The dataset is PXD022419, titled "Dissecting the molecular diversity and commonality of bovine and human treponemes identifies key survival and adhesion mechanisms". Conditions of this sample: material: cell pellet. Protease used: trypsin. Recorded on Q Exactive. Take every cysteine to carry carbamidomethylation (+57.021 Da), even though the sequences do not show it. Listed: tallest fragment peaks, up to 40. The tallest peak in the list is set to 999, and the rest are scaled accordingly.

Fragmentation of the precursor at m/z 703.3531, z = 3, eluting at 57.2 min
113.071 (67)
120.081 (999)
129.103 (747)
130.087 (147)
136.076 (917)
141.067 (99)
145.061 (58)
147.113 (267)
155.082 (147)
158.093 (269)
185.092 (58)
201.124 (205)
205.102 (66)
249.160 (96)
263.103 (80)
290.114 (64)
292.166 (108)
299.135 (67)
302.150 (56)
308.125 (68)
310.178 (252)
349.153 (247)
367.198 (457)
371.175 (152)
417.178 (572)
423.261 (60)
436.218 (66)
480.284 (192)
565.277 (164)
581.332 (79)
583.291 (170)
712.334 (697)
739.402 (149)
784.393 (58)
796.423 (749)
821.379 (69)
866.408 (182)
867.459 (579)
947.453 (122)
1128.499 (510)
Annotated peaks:
147.113	y1
310.178	y2
367.198	y3
480.284	y4
581.332	y5
739.402	y7
796.423	y8
867.459	y9
145.061	b2
308.125	b3
436.218	b4
583.291	b5
712.334	b6
866.408	b8
1128.499	b10
129.103	y1-H2O
130.087	y1-NH3
292.166	y2-H2O
290.114	b3-H2O
565.277	b5-H2O
155.082	int(PG)
263.103	int(FD)
302.150	int(PGF)
417.178	int(PGFD)
120.081	imm F
136.076	imm Y
Peptide matches:
* SGYKFEPGFDIAGGTTLGYK 0.99
Modifications: none
Chemical formula: C98H142N22O30
Error: +5.3 ppm
Intensity explained: 84%
Bonds covered: 15 of 19
Neutral mass: 2107.037 Da
Order not fixed by the main ion series: S1-G2, P7-G8, F9-D10, G14-T15